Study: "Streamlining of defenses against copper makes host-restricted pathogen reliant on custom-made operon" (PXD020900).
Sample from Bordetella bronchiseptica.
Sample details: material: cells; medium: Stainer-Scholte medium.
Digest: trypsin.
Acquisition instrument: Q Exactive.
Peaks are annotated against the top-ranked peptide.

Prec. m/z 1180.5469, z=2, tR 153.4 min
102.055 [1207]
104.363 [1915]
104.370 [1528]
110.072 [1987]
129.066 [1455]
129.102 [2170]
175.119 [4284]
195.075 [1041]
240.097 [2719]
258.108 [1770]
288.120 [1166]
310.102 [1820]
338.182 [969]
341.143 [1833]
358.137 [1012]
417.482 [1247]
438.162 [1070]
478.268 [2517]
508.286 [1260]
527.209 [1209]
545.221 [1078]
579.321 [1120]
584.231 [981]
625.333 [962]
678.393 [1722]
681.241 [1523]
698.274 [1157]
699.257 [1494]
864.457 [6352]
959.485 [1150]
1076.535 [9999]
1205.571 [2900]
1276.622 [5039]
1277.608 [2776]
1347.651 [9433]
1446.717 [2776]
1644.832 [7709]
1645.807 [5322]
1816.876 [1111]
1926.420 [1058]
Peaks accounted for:
175.12	y1
338.18	y2
508.29	y4
579.32	y5
678.39	y6
864.46	y8
1076.54	y10
1205.57	y11
1276.62	y12
1347.65	y13
1446.72	y14
1644.83	y16
258.11	b2
545.22	b5
240.10	b2-H2O
341.14	b3-H2O
527.21	b5-H2O
584.23	b6-H2O
698.27	b7-H2O
699.26	b7-NH3
102.06	a1
129.07	internal AG
288.12	internal TDA
358.14	internal DAGN
Top hit: EQTDAGNPTVAAEPDGEVAGIYR
Confidence: fairly confident
PTMs: none
Chemical formula: C99H154N28O39
Precursor error: -5.7 ppm
Explained intensity: 71%
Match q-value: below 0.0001
From protein: Iron-sulfur cluster carrier protein (L490_0589, A0ABR4RM33)